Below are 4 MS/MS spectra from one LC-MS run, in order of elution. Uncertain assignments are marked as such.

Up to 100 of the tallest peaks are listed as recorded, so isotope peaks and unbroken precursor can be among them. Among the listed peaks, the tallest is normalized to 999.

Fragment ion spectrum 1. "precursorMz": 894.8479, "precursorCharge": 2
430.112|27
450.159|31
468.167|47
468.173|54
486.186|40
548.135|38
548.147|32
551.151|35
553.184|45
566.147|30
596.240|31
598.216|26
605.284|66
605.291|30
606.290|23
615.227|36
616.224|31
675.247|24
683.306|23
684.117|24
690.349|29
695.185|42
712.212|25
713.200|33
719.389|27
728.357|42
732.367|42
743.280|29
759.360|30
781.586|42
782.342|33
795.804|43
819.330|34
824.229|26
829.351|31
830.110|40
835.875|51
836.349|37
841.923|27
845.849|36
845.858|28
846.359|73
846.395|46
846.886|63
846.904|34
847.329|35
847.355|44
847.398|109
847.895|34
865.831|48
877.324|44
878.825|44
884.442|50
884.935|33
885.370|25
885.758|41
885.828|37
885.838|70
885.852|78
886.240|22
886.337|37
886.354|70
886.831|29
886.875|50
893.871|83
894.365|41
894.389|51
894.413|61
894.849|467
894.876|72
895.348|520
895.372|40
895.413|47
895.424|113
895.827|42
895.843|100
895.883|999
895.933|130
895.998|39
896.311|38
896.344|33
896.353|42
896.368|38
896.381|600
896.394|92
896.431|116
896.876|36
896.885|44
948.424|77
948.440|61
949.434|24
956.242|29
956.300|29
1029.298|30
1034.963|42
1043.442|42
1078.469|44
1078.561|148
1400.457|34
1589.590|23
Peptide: QASDT[Phospho]EEDDITDNQK
Est. probability: 0.50
Also possible: QAS[Phospho]DTEEDDITDNQK 0.40
Observed mass: 1787.681 Da
Peaks accounted for, taking the likeliest candidate:
566.147  b5-NH3
605.291  y5
606.290  y5 13C
695.185  b6-NH3
712.212  b6
743.280  b7-H3PO4
824.229  b7-NH3
845.858  precursor-H3PO4^2
885.838  precursor-H2O^2
886.337  precursor-H2O^2 13C
886.831  precursor-H2O^2 13C2
894.849  precursor^2
895.348  precursor^2 13C
948.424  y8
949.434  y8 13C
956.300  b8
1400.457  b12
1589.590  y13

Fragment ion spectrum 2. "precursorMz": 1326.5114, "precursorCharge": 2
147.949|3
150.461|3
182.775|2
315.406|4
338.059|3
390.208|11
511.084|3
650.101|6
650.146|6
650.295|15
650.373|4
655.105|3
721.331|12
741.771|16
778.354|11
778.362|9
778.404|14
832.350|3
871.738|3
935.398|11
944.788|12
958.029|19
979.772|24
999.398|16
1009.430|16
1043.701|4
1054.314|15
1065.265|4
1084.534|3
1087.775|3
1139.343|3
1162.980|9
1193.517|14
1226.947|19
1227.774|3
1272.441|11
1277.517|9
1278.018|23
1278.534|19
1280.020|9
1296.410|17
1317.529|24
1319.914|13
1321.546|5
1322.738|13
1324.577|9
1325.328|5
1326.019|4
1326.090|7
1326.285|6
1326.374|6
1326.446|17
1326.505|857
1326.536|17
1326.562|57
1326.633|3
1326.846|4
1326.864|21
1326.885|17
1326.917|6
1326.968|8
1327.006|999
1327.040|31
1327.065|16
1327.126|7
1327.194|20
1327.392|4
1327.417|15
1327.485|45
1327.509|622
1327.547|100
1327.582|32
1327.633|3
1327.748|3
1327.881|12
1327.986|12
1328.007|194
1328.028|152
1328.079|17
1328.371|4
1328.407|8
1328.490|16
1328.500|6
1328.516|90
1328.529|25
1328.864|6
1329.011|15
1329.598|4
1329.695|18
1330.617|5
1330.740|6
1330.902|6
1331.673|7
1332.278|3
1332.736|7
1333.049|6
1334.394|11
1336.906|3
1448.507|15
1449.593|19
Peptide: LSSNC[Carbamidomethyl]SGVEGDVT[Phospho]DEDEGAEMSQR
Est. probability: 0.45
Also possible: LSSNC[Carbamidomethyl]S[Phospho]GVEGDVTDEDEGAEMSQR 0.05; LS[Phospho]SNC[Carbamidomethyl]SGVEGDVTDEDEGAEMSQR 0.05; LSS[Phospho]NC[Carbamidomethyl]SGVEGDVTDEDEGAEMSQR 0.05
Observed mass: 2651.008 Da
Peaks accounted for, taking the likeliest candidate:
390.208  y3
650.295  y5
721.331  y6
778.354  y7
1277.517  precursor-H3PO4^2
1278.018  precursor-H3PO4^2 13C
1326.505  precursor^2

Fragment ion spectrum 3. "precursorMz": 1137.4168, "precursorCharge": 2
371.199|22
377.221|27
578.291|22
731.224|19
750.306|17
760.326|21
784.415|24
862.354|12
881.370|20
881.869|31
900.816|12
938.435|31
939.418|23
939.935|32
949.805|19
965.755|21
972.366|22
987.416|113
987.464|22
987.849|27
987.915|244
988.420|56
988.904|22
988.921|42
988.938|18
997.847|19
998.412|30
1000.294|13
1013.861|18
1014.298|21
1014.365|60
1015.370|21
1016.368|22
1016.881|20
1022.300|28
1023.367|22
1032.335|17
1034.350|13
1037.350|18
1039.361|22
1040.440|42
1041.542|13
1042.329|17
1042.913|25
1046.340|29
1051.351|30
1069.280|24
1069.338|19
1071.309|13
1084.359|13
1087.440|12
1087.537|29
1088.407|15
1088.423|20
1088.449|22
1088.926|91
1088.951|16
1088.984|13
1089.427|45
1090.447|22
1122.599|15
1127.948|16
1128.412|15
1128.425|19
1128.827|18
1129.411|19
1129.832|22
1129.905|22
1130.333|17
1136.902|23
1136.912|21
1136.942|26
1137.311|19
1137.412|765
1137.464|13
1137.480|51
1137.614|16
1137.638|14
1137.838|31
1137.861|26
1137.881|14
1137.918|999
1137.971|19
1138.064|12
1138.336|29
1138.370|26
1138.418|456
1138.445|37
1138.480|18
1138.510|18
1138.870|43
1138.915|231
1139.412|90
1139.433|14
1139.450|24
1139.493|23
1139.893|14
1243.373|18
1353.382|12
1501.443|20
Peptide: RVDSDS[Phospho]DS[Phospho]DSEDDINSVMK
Est. probability: 0.30
Also possible: RVDS[Phospho]DSDS[Phospho]DSEDDINSVMK 0.15; RVDS[Phospho]DS[Phospho]DSDSEDDINSVMK 0.15; RVDSDSDS[Phospho]DS[Phospho]EDDINSVMK 0.10
Observed mass: 2272.819 Da
Peaks accounted for, taking the likeliest candidate:
371.199  b3
377.221  y3
578.291  y5
1022.300  b8
1088.423  precursor-H3PO4^2
1128.412  precursor-H2O^2
1137.412  precursor^2
1353.382  b11

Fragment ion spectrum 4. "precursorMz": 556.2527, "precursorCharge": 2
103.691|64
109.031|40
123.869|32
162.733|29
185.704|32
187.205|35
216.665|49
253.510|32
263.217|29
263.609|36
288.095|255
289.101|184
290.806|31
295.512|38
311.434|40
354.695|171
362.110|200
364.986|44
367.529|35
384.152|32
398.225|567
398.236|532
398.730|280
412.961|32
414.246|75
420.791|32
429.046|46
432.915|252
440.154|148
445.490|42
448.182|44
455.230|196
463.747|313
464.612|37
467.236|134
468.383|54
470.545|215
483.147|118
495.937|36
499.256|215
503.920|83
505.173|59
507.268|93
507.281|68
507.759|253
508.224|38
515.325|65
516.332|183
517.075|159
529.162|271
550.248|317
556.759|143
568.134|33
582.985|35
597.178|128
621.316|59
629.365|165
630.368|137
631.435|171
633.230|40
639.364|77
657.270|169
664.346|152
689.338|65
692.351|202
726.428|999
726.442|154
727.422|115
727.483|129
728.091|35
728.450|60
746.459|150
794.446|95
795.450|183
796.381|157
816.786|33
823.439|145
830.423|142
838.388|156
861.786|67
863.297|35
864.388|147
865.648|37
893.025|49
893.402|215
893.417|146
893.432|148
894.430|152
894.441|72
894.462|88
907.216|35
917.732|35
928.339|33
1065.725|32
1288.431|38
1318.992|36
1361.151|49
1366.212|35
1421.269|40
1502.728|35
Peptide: SMS[Phospho]PNLLNR
Est. probability: 0.90
Observed mass: 1110.491 Da
Peaks accounted for:
288.095  b3-H3PO4
398.225  y7-H3PO4^2
398.730  y7-H3PO4^2 13C
463.747  y8-H3PO4^2
507.268  precursor-H3PO4^2
515.325  y4
597.178  b5
629.365  y5
630.368  y5 13C
726.428  y6
795.450  y7-H3PO4
893.417  y7

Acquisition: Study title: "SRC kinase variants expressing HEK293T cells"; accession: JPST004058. Sample origin: Homo sapiens. Protein cleavage by trypsin.